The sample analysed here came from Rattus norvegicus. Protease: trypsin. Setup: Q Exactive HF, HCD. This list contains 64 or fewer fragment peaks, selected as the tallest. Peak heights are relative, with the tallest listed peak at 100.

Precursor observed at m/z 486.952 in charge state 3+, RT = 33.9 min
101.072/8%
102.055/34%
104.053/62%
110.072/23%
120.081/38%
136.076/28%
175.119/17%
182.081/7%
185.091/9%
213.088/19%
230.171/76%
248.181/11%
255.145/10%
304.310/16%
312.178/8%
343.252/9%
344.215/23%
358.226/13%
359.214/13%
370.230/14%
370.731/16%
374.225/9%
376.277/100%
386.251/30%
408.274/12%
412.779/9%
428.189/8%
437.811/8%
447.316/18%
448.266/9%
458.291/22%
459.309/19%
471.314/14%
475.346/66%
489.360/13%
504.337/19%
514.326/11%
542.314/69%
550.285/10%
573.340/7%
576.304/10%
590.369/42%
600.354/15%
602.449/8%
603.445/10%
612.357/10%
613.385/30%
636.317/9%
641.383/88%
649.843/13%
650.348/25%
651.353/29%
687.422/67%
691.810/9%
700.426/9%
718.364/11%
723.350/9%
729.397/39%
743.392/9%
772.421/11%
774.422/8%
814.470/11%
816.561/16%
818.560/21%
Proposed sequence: (tmt)-GSPAVMPDVK(tmt)
Est. probability: 0.99
PTMs: a TMT 6/10/11-plex tag on the N-terminus and a TMT 6/10/11-plex tag on K10
Formula: C59[13C]8H113N13[15N]2O18S
Matched intensity: 46%
Protein: Tudor domain-containing protein 7 (Tdrd7, Q9R1R4)
Residues: 348-357
Measured neutral mass: 1457.834 Da
Explained peaks: 376.277 (y(1)) | 641.383 (b(5)) | 230.171 (intact tag) | 542.314 (b(4)) | 687.422 (y(4)) | 475.346 (y(2)) | 104.053 (Imm-M) | 590.369 (y(3)) | 613.385 (a(5)) | 344.215 (y(4)++) | 772.421 (b(6)) | 374.225 (b(2)) | 573.340 (y(3)-NH3)